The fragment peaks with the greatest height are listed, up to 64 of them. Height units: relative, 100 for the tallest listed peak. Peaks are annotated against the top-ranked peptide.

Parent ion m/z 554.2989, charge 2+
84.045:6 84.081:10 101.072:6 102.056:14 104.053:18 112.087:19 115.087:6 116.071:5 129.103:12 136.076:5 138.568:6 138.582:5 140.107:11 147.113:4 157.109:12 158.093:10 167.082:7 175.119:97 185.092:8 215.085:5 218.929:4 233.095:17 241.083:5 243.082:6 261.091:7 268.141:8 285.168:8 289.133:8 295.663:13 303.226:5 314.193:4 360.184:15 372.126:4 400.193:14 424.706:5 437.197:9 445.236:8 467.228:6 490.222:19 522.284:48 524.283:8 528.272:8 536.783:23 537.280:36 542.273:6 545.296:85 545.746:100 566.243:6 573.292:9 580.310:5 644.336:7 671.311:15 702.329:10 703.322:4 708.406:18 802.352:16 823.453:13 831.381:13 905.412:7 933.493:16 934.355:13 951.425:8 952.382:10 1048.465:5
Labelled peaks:
175.119	y1
467.228	y3
580.310	y4
708.406	y5
285.168	b2
400.193	b3
157.109	y1-H2O
158.093	y1-NH3
268.141	b2-NH3
101.072	a1
545.296	p-H2O++
84.045	Imm-E-H2O
84.081	Imm-K-NH3
102.056	Imm-E
112.087	Imm-R-NH3
136.076	Imm-Y
Peptide call: QRDKLYER
Reliability: 0.99
PTMs: none
Molecular formula: C47H78N16O15
Theoretical neutral mass: 1106.5833 Da
Protein: Transcriptional regulator protein Pur-beta (PURB, Q96QR8)
Protein positions: 286-293
Species: Homo sapiens

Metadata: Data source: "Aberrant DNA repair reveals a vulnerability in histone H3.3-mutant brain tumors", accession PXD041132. Source organism: Homo sapiens. Recorded for this sample: strain: U2OS; material: cells (histone gel bands from total extract). The enzyme used for digestion was trypsin. Instrument used: Q Exactive HF. Fragmentation used: HCD.